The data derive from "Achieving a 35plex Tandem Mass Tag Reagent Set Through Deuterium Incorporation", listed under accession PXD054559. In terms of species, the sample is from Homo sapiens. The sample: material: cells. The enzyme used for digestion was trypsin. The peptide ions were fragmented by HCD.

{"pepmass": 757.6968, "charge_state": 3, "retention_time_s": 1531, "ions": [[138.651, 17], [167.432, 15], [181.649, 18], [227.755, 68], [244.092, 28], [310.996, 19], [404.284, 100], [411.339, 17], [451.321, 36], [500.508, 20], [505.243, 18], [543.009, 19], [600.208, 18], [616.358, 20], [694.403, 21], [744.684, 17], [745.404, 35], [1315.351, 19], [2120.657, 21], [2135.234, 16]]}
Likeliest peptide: [+304.2071]-VPDEEENEESDNEK[+304.2071]
Estimated confidence: 90%
PTMs: a TMTpro tag on the N-terminus and a TMTpro tag on K14
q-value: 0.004
Taxon: Homo sapiens
Precursor neutral mass: 2270.069 Da
Peak identities:
m/z 404.28: b1+
m/z 451.32: y1+
m/z 616.36: b3+
m/z 694.40: y3+
m/z 745.40: b4+